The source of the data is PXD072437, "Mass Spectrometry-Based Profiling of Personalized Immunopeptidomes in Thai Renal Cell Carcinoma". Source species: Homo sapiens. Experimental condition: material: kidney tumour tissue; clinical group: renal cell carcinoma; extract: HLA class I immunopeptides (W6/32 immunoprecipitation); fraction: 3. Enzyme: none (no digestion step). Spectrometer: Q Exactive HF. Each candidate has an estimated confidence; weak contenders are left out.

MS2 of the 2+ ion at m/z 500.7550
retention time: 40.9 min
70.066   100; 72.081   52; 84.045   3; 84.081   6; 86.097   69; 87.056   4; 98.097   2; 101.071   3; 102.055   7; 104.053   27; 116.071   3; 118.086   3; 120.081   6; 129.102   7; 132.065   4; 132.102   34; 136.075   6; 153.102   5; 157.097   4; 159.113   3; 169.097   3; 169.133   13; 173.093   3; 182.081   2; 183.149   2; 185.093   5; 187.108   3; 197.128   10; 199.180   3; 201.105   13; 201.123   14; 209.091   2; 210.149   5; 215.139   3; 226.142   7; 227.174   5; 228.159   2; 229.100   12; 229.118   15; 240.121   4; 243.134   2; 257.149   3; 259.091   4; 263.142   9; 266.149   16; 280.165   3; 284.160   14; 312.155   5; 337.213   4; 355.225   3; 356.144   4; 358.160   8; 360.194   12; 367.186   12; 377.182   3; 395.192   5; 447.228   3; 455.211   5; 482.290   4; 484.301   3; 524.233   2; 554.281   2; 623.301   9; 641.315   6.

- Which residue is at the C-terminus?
  L/I, that is, leucine or isoleucine.

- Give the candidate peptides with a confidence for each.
    VEEPVSPML [0.99]

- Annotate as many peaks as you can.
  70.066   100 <imm P>; 72.081   52 <imm V>; 84.045   3 <imm E-18>; 84.081   6 <n/a>; 86.097   69 <imm L/I>; 87.056   4 <n/a>; 98.097   2 <n/a>; 101.071   3 <n/a>; 102.055   7 <imm E>; 104.053   27 <imm M>; 116.071   3 <n/a>; 118.086   3 <n/a>; 120.081   6 <n/a>; 129.102   7 <n/a>; 132.065   4 <n/a>; 132.102   34 <y1>; 136.075   6 <n/a>; 153.102   5 <n/a>; 157.097   4 <SP-28 internal>; 159.113   3 <VS-28 internal>; 169.097   3 <VS-18 internal>; 169.133   13 <PV-28 internal>; 173.093   3 <n/a>; 182.081   2 <n/a>; 183.149   2 <n/a>; 185.093   5 <SP internal>; 187.108   3 <VS internal>; 197.128   10 <PV internal>; 199.180   3 <n/a>; 201.105   13 <PM-28 internal>; 201.123   14 <a2>; 209.091   2 <n/a>; 210.149   5 <n/a>; 215.139   3 <n/a>; 226.142   7 <n/a>; 227.174   5 <n/a>; 228.159   2 <n/a>; 229.100   12 <PM internal>; 229.118   15 <b2>; 240.121   4 <n/a>; 243.134   2 <n/a>; 257.149   3 <n/a>; 259.091   4 <EE internal>; 263.142   9 <y2>; 266.149   16 <PVS-18 internal>; 280.165   3 <n/a>; 284.160   14 <PVS internal>; 312.155   5 <n/a>; 337.213   4 <n/a>; 355.225   3 <n/a>; 356.144   4 <EEP internal>; 358.160   8 <b3>; 360.194   12 <y3>; 367.186   12 <n/a>; 377.182   3 <n/a>; 395.192   5 <n/a>; 447.228   3 <y4>; 455.211   5 <b4>; 482.290   4 <n/a>; 484.301   3 <n/a>; 524.233   2 <n/a>; 554.281   2 <b5>; 623.301   9 <b6-18>; 641.315   6 <b6>.

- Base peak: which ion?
  The ion at m/z 70.066 is imm P, corresponding to the immonium ion of proline.

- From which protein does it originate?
  RE1-silencing transcription factor (REST, Q13127), residues 966 to 974.

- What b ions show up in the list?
  b2, b3, b4, b5 and b6.